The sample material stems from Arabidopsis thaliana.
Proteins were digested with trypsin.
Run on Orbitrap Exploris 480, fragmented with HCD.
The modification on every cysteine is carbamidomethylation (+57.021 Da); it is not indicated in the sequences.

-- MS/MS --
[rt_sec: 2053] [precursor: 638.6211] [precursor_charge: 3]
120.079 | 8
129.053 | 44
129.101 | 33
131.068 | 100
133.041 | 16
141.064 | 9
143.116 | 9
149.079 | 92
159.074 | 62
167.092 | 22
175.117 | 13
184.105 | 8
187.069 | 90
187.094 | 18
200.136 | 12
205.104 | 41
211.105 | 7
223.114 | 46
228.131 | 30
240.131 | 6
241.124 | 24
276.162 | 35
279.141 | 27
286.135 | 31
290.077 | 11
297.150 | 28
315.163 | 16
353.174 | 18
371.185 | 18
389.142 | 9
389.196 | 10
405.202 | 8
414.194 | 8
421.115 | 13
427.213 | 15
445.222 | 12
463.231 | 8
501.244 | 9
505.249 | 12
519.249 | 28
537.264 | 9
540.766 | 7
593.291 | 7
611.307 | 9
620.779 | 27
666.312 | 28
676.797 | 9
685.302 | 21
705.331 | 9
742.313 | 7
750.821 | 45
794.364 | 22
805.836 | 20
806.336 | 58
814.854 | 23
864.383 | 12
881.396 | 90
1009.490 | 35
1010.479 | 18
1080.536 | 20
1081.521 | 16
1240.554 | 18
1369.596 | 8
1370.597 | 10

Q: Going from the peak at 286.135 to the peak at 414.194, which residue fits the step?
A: A gap of 128.059 fits glutamine (Q), residue mass 128.059.

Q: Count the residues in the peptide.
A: Number of residues: 16.

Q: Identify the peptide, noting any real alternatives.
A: DAVQMECAKSQFNETR
Estimated probability: 0.99
Lower-ranked matches: none

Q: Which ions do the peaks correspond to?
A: y(1) (175.117), y(2) (276.162), y(3) (405.202), y(4) (519.249), y(5) (666.312), y(6) (794.364), y(7) (881.396), y(8) (1009.490), y(8)(2+) (505.249), y(9) (1080.536), y(9)(2+) (540.766), y(10) (1240.554), y(10)(2+) (620.779), y(11) (1369.596), y(11)(2+) (685.302), y(12)(2+) (750.821), y(13)(2+) (814.854), y(14)(2+) (864.383), b(2) (187.069), b(3) (286.135), b(4) (414.194), y(11)-NH3(2+) (676.797), y(12)-NH3(2+) (742.313), y(13)-H2O(2+) (805.836), y(13)-NH3(2+) (806.336), a(2) (159.074), int(AK) (200.136), int(VQ) (228.131), int(EC) (290.077), int(QME) (389.142), int(MEC) (421.115), imm F (120.079), imm C(cam) (133.041), y(11) M+1 (1370.597)

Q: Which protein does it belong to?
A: Two-component response regulator-like APRR5 (APRR5, Q6LA42), residues 237 to 252 (not unique: other genes encoding it, 2).

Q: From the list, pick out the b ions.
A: b2, b3 and b4.